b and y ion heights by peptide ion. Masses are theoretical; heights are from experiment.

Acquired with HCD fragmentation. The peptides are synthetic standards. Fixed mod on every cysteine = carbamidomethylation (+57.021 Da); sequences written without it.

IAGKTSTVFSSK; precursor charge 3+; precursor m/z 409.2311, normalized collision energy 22
147.113 1 y1
185.128 11 b2
234.145 2 y2
234.626 3 y4++
284.160 2 y5++
321.177 6 y3
330.190 1 b7++
468.245 17 y4
492.772 3 y9++
521.282 39 y10++
556.801 100 y11++
567.314 4 y5
659.372 4 b7
668.361 1 y6
755.393 3 y7
758.441 1 b8
856.441 7 y8

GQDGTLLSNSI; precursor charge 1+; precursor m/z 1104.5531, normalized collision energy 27
186.087 8 b2
301.114 16 b3
333.177 18 y3
420.209 25 y4
459.183 26 b5
533.293 69 y5
572.267 85 b6
646.377 41 y6
685.352 100 b7
772.384 53 b8
804.446 11 y8
886.427 34 b9
919.473 21 y9
973.458 45 b10

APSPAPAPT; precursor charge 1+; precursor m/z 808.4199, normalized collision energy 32
169.097 22 b2
217.118 100 y2
256.129 19 b3
288.155 5 y3
353.182 31 b4
385.208 73 y4
424.219 60 b5
456.245 6 y5
521.272 11 b6
553.298 54 y6
592.309 52 b7
640.330 11 y7
689.362 3 b8
737.383 8 y8

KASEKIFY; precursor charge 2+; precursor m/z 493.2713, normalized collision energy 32
182.081 73 y1
200.139 20 b2
287.171 7 b3
329.150 100 y2
402.734 29 b7++
416.214 51 b4
544.309 54 b5
570.329 17 y4
657.393 54 b6
699.371 7 y5
786.403 37 y6
804.461 27 b7
857.440 44 y7

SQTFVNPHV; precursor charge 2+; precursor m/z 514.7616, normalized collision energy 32
118.086 3 y1
216.098 72 b2
255.145 48 y2
317.146 16 b3
352.198 100 y3
356.692 2 y6++
466.241 25 y4
565.309 32 y5
712.378 34 y6
813.425 67 y7

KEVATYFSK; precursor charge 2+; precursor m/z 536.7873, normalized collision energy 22
147.113 13 y1
234.145 18 y2
258.145 11 b2
357.213 15 b3
381.213 8 y3
428.250 6 b4
463.735 2 b8++
529.298 6 b5
544.277 10 y4
645.324 12 y5
692.361 6 b6
716.361 26 y6
815.430 63 y7
839.430 12 b7
926.462 15 b8
944.472 100 y8

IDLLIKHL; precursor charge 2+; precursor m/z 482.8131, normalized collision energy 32
132.102 15 y1
229.118 71 b2
269.161 100 y2
312.216 8 y5++
342.202 59 b3
368.758 27 y6++
397.256 43 y3
417.266 7 b7++
426.271 26 y7++
455.286 17 b4
510.340 45 y4
568.370 2 b5
623.424 47 y5
736.508 32 y6
833.524 6 b7
851.535 51 y7

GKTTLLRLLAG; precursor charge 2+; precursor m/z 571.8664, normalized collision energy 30
147.076 24 y2
186.124 78 b2
251.155 3 b5++
260.160 4 y3
287.171 15 b3
385.748 4 b7++
388.219 4 b4
442.290 10 b8++
498.832 21 b9++
501.303 6 b5
529.346 12 y5
534.350 19 b10++
543.356 7 y10++
614.387 2 b6
642.430 33 y6
755.514 24 y7
770.488 5 b7
856.561 52 y8
883.572 8 b8
957.609 100 y9
996.656 7 b9

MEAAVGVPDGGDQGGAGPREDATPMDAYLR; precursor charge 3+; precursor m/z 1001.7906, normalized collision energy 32
175.119 6 y1
261.090 12 b2
332.127 22 b3
403.165 14 b4
502.233 2 b5
522.303 28 y4
559.254 15 b6
658.323 2 b7
796.380 1 y14++
865.424 2 y7
888.920 2 y17++
952.950 47 y18++
1010.463 5 y19++
1037.508 12 y9
1038.974 2 y20++
1067.484 49 y21++
1124.998 8 y22++
1152.535 5 y10
1173.524 100 y23++
1223.059 2 y24++
1251.569 28 y25++
1301.104 6 y26++

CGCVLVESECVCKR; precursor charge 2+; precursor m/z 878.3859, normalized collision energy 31
175.119 15 y1
218.059 12 b2
378.090 74 b3
463.245 4 y3
477.158 29 b4
590.242 21 b5
640.310 3 y10++
689.311 6 b6
722.344 13 y5
938.418 51 y7
1067.461 100 y8
1166.529 88 y9
1279.613 63 y10
1378.682 15 y11

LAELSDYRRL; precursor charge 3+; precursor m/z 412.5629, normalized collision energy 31
132.102 3 y1
185.128 11 b2
288.203 4 y2
304.187 54 y4++
314.171 5 b3
361.701 4 y5++
405.217 22 y6++
461.759 30 y7++
526.280 56 y8++
552.793 4 b9++
561.799 100 y9++
607.367 3 y4
809.426 3 y6

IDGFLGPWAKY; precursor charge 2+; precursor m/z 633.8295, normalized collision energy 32
182.081 15 y1
229.118 60 b2
286.140 52 b3
310.176 37 y2
381.213 28 y3
433.208 28 b4
567.293 5 y4
577.287 5 y10++
664.345 40 y5
721.367 100 y6
834.451 63 y7
957.483 3 b9
981.519 11 y8
1038.541 75 y9
1153.568 60 y10